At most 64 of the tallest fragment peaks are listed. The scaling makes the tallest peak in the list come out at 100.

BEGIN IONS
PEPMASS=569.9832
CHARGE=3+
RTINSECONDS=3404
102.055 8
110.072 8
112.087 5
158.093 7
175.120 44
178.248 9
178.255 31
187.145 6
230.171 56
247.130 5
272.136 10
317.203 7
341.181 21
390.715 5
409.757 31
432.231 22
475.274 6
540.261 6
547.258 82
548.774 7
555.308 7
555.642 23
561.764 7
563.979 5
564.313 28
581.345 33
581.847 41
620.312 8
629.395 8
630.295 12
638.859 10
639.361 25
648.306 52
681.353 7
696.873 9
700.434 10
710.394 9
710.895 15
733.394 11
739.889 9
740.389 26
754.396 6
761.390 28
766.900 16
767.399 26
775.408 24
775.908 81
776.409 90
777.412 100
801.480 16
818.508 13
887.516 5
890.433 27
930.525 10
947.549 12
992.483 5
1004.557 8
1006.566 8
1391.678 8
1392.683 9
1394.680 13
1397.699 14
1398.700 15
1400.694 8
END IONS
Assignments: imm(E) at 102.055, imm(R-NH3) at 112.087, y_1-NH3 at 158.093, y_1 at 175.120, intact tag at 230.171, y_2-NH3 at 272.136, b_1 at 317.203, y_5++ at 409.757, b_2 at 432.231, b_3 at 547.258, p-H2O+++ at 563.979, p-NH3+++ at 564.313, y_8++ at 581.345, y_8++ isotope at 581.847, a_4 at 620.312, y_3-NH3 at 629.395, b_4-H2O at 630.295, y_9++ at 638.859, b_4 at 648.306, y_4-NH3 at 700.434, b_9++ at 710.394, b_9++ isotope at 710.895, a_5 at 733.394, b_5 at 761.390, y_5-NH3 at 801.480, y_5 at 818.508, b_6 at 890.433, y_6-NH3 at 930.525, y_6 at 947.549
Peptide call: (+229.16)-SDDTLETAK(+229.16)NR
Estimated probability: 99%
Mods: a TMT 6/10/11-plex tag on the N-terminus and a TMT 6/10/11-plex tag on K9
Molecular formula: C65[13C]8H124N18[15N]2O26
Calculated monoisotopic mass: 1706.9205 Da
Explained intensity: 49%
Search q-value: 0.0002
Source protein: Adenylate kinase (adk, B8G1Y7)
Protein's organism: Desulfitobacterium hafniense
Order not fixed by the main ion series: T7-K9

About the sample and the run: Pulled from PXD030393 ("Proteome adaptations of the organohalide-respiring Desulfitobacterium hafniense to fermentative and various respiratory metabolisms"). The biological material was derived from Desulfitobacterium hafniense DCB-2. Proteolysis: trypsin. How were the spectra acquired? On Orbitrap Fusion Lumos, using HCD.